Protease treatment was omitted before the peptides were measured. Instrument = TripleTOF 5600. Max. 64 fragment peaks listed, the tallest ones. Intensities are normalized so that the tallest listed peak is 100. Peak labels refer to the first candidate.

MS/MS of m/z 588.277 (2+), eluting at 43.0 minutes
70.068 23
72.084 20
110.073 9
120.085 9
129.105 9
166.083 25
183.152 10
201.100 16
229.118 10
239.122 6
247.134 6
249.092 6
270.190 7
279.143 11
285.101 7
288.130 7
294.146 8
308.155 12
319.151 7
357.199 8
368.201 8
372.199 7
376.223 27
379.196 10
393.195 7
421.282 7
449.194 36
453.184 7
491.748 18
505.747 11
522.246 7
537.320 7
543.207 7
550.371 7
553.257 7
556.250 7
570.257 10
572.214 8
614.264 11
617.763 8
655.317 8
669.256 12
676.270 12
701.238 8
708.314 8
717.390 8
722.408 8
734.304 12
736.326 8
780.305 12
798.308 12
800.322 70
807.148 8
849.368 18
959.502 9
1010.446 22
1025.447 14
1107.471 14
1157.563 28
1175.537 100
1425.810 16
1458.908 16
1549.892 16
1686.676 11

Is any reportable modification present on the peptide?
Yes. Present: oxidation on M3.

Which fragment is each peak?
70.068 = immonium P; 110.073 = immonium H; 166.083 = y1; 229.118 = b2; 376.223 = y3; 449.194 = b8++; 614.264 = b5; 736.326 = b7-CH4SO; 800.322 = b7; 1010.446 = b9; 1175.537 = parent

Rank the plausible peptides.
VEM(+15.99)HTGEPLF
Match probability: 99%

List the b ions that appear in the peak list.
b2, b5, b7, b8 and b9.